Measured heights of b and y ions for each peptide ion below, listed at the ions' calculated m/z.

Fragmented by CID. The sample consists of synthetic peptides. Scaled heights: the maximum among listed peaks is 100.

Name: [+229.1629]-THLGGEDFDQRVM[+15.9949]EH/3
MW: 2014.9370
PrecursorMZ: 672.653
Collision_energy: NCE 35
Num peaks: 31
234.642 3 b2 2+
285.119 7 y2
408.195 20 y6 2+
412.727 3 b6 2+
432.155 7 y3
468.277 13 b2
470.240 30 b7 2+
531.223 13 y4
539.243 30 y8 2+
543.775 13 b8 2+
581.361 13 b3
596.756 17 y9 2+
601.288 33 b9 2+
638.382 17 b4
661.278 23 y10 2+
665.317 7 b10 2+
687.324 10 y5
689.788 3 y11 2+
718.299 7 y12 2+
743.368 23 b11 2+
774.841 7 y13 2+
792.902 17 b12 2+
815.383 10 y6
824.446 10 b6
843.370 10 y14 2+
866.420 40 b13 2+
930.410 30 y7
930.941 100 b14 2+
939.473 27 b7
1077.478 3 y8
1201.569 23 b9

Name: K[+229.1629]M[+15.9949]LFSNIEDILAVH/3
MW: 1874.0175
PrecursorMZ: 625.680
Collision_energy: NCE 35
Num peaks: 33
253.154 2 b2 2+
255.145 3 y2
276.679 2 y5 2+
309.696 6 b3 2+
326.182 19 y3
383.230 14 b4 2+
398.714 1 y7 2+
426.746 12 b5 2+
439.266 14 y4
455.256 4 y8 2+
483.768 12 b6 2+
505.301 18 b2
512.277 9 y9 2+
540.310 100 b7 2+
552.350 11 y5
555.793 8 y10 2+
604.831 41 b8 2+
618.385 11 b3
662.344 8 b9 2+
667.377 20 y6
685.869 8 y12 2+
718.886 15 b10 2+
759.387 5 y13 2+
765.453 22 b4
775.429 65 b11 2+
796.420 65 y7
810.947 9 b12 2+
852.485 10 b5
860.481 39 b13 2+
909.504 8 y8
966.528 7 b6
1023.547 9 y9
1110.579 14 y10

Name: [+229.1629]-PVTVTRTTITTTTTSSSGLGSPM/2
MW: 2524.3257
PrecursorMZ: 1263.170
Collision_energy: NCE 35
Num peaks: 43
426.291 4 b2
527.339 4 b3
561.270 1 y6
626.407 3 b4
700.919 3 b11 2+
727.455 3 b5
735.334 2 y8
751.443 3 b12 2+
801.967 3 b13 2+
822.366 2 y9
852.491 2 b14 2+
883.556 4 b6
896.007 5 b15 2+
923.414 1 y10
939.523 4 b16 2+
950.470 1 y19 2+
983.039 9 b17 2+
984.604 5 b7
1000.004 3 y20 2+
1011.549 35 b18 2+
1024.462 3 y11
1050.528 2 y21 2+
1068.091 27 b19 2+
1085.652 6 b8
1096.602 52 b20 2+
1100.062 3 y22 2+
1125.509 8 y12
1140.118 100 b21 2+
1188.645 10 b22 2+
1198.736 36 b9
1226.557 3 y13
1299.783 8 b10
1327.605 2 y14
1400.831 9 b11
1501.879 7 b12
1602.926 6 b13
1703.974 7 b14
1791.006 4 b15
1798.885 2 y18
1878.038 4 b16
1899.933 3 y19
1965.070 4 b17
1999.001 2 y20

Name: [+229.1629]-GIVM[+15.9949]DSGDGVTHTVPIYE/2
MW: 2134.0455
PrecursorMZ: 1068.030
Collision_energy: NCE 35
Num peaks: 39
311.124 4 y2
400.276 3 b2
499.344 4 b3
521.261 39 y4
558.290 1 y10 2+
615.804 7 y11 2+
620.329 7 y5
644.314 2 y12 2+
646.380 2 b4
687.830 1 y13 2+
707.845 9 b12 2+
721.377 3 y6
745.344 4 y14 2+
758.369 49 b13 2+
761.406 100 b5
807.903 53 b14 2+
818.862 1 y15 2+
848.439 5 b6
856.430 9 b15 2+
858.436 10 y7
868.396 10 y16 2+
905.460 7 b7
912.972 39 b16 2+
959.483 5 y8
994.503 36 b17 2+
1020.487 34 b8
1058.552 5 y9
1077.508 2 b9
1115.573 15 y10
1176.577 11 b10
1230.600 3 y11
1277.625 16 b11
1287.622 2 y12
1374.654 11 y13
1414.683 6 b12
1489.681 1 y14
1515.731 12 b13
1614.799 53 b14
1735.784 3 y16

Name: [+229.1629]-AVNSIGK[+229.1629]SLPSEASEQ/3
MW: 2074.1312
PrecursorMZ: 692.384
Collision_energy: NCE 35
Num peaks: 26
301.207 5 b1
363.151 2 y3
400.276 1 b2
434.188 2 y4
563.231 2 y5
564.861 7 b7 2+
601.351 5 b4
608.377 7 b8 2+
650.263 4 y6
652.848 2 y10 2+
664.919 100 b9 2+
681.359 10 y11 2+
713.445 1 b10 2+
714.435 6 b5
737.901 1 y12 2+
747.316 28 y7
756.961 5 b11 2+
771.456 1 b6
781.417 1 y13 2+
821.482 14 b12 2+
838.439 3 y14 2+
857.001 23 b13 2+
860.400 3 y8
900.517 18 b14 2+
947.432 2 y9
965.038 41 b15 2+

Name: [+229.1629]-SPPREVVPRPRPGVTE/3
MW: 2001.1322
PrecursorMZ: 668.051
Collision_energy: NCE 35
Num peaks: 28
249.108 3 y2
317.202 8 b1
329.680 5 y6 2+
334.208 7 b4 2+
398.729 5 b5 2+
448.264 3 b6 2+
497.798 10 b7 2+
502.251 16 y5
504.783 11 y9 2+
511.308 2 b3
546.324 3 b8 2+
554.317 2 y10 2+
603.851 51 y11 2+
624.375 100 b9 2+
658.352 23 y6
672.901 3 b10 2+
746.423 2 y13 2+
750.952 11 b11 2+
755.405 18 y7
794.950 5 y14 2+
796.451 16 b5
799.478 3 b12 2+
827.989 15 b13 2+
843.476 23 y15 2+
877.523 3 b14 2+
895.520 3 b6
994.588 5 b7
1008.559 2 y9